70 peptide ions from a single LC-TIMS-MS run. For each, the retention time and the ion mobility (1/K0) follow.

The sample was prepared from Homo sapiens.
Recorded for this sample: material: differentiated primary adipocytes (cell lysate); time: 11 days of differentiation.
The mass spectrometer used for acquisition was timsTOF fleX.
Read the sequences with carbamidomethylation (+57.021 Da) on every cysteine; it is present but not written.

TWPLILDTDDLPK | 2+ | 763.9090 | 67.7 min | 1.044
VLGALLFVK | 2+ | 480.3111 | 56.0 min | 0.803
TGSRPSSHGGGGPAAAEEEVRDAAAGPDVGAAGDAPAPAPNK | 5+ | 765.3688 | 22.3 min | 1.026
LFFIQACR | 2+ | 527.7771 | 43.7 min | 0.836
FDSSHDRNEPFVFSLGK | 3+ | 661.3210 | 40.2 min | 0.854
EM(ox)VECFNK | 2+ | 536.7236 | 6.5 min | 0.841
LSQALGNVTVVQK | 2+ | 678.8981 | 21.5 min | 0.947
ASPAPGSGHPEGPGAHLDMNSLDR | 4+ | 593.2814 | 19.6 min | 0.881
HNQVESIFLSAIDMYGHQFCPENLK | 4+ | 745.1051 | 78.9 min | 0.933
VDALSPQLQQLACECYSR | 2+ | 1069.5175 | 47.1 min | 1.177
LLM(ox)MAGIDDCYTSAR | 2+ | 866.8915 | 38.4 min | 1.059
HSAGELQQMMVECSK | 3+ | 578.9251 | 24.8 min | 0.834
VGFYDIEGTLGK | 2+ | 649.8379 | 48.3 min | 0.936
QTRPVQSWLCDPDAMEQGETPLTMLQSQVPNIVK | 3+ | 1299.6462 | 78.2 min | 1.161
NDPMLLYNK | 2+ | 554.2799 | 25.7 min | 0.856
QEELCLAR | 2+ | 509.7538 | 14.1 min | 0.833
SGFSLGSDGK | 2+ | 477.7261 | 13.9 min | 0.778
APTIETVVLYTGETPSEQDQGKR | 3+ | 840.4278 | 41.2 min | 0.941
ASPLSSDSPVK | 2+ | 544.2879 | 8.5 min | 0.836
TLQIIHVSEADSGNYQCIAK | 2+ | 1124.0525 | 34.0 min | 1.250
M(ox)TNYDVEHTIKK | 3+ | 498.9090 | 6.1 min | 0.743
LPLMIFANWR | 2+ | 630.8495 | 78.2 min | 0.921
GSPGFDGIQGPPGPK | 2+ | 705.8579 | 24.9 min | 0.969
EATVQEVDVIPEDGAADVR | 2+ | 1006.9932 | 34.9 min | 1.144
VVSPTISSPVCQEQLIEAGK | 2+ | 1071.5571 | 38.1 min | 1.174
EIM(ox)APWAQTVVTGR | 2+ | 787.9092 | 42.6 min | 1.004
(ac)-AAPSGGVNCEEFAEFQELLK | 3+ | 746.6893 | 79.2 min | 0.981
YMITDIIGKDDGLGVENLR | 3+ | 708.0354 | 58.1 min | 0.872
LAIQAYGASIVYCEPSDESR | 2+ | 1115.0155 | 45.9 min | 1.201
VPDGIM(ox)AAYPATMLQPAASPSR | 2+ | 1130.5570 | 44.0 min | 1.188
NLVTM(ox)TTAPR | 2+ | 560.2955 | 8.6 min | 0.864
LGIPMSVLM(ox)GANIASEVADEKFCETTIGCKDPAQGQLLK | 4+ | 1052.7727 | 75.0 min | 1.104
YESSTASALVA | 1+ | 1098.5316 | 21.6 min | 1.403
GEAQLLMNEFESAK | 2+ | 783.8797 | 55.5 min | 1.018
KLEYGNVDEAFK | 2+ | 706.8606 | 25.0 min | 0.999
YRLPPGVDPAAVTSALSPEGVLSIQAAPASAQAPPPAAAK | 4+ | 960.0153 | 63.8 min | 1.108
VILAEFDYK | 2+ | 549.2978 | 40.2 min | 0.875
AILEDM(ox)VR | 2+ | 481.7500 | 12.0 min | 0.820
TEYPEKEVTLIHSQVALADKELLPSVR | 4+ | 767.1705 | 53.6 min | 0.992
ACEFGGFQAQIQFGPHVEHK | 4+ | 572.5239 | 39.9 min | 0.788
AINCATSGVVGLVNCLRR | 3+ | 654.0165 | 49.9 min | 0.929
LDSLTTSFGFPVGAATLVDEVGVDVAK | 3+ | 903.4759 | 79.7 min | 1.142
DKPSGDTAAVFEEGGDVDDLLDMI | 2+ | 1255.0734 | 79.9 min | 1.263
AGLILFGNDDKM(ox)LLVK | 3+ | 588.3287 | 51.4 min | 0.833
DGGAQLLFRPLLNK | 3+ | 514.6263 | 51.2 min | 0.779
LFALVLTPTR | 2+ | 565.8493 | 53.5 min | 0.871
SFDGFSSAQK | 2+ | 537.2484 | 14.8 min | 0.824
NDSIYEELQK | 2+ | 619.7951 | 27.2 min | 0.886
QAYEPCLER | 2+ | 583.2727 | 12.4 min | 0.873
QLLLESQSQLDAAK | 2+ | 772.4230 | 30.4 min | 1.027
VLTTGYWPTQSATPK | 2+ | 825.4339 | 33.8 min | 1.058
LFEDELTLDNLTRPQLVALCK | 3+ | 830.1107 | 64.7 min | 0.942
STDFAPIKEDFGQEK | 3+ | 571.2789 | 29.0 min | 0.802
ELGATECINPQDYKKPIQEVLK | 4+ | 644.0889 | 38.3 min | 0.894
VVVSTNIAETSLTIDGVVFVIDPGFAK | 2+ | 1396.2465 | 80.1 min | 1.407
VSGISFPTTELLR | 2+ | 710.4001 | 54.4 min | 0.974
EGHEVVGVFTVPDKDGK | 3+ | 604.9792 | 23.6 min | 0.897
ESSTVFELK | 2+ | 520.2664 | 27.0 min | 0.831
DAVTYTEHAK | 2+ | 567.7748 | 5.3 min | 0.869
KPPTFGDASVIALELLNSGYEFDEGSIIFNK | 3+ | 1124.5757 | 80.0 min | 1.083
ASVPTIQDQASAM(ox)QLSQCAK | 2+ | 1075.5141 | 24.0 min | 1.166
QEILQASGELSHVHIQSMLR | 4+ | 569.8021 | 44.4 min | 0.875
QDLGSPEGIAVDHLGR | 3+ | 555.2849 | 29.6 min | 0.860
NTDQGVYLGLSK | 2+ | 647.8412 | 25.3 min | 0.905
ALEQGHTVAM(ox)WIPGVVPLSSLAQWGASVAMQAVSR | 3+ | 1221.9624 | 80.6 min | 1.178
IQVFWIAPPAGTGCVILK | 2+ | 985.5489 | 72.0 min | 1.183
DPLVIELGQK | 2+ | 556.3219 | 38.1 min | 0.859
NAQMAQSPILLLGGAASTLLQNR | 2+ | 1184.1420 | 79.8 min | 1.280
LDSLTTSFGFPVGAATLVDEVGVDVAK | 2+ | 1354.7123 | 79.7 min | 1.357
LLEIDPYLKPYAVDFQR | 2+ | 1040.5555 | 59.1 min | 1.195